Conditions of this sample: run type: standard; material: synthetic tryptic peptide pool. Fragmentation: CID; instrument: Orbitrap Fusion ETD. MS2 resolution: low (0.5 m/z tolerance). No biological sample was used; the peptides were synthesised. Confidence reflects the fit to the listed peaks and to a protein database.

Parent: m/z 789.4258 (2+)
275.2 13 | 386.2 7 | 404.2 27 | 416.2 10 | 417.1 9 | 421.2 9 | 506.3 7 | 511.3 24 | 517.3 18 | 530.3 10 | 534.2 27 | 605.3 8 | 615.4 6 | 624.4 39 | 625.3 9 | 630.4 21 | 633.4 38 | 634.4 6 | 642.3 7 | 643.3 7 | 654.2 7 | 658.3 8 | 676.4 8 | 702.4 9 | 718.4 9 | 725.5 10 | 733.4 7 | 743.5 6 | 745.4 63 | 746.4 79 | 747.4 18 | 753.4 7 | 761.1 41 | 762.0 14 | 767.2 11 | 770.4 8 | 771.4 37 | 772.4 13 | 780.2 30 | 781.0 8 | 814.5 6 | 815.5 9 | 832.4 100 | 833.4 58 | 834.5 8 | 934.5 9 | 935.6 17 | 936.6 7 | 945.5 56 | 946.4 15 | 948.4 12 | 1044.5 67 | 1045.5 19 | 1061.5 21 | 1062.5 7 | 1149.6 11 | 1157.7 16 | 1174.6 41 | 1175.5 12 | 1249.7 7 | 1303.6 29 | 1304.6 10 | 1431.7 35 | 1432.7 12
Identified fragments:
275.2  y3
386.2  y4-H2O
404.2  y4
506.3  a4
517.3  y5
534.2  b4
605.3  a5
615.4  b5-H2O
630.4  y6
633.4  b5
718.4  a6
745.4  y7
746.4  b6
747.4  b6+i
780.2  precursor-H2O²⁺
814.5  y8-H2O
815.5  b7-H2O or y8-NH3
832.4  y8
945.5  y9
946.4  y9+i
948.4  b8
1044.5  y10
1045.5  y10+i
1061.5  b9
1062.5  b9+i
1157.7  b10-NH3
1174.6  b10
1175.5  b10+i
1303.6  b11
1304.6  b11+i
1431.7  b13
1432.7  b13+i
Possible sequences:
* EYIQVLSDLLEGAK [confident, 99%]
PTMs: none
Chemical formula: C71H116N16O24
Theoretical neutral mass: 1576.8348 Da
Precursor mass error: +1.4 ppm
Intensity explained: 66%
Backbone bonds with an ion: 9 of 13
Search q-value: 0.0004
Observed mass: 1576.837 Da
Peptide ends: one end was not made by the enzyme
Order not fixed by the main ion series: E1-Q4, G12-A13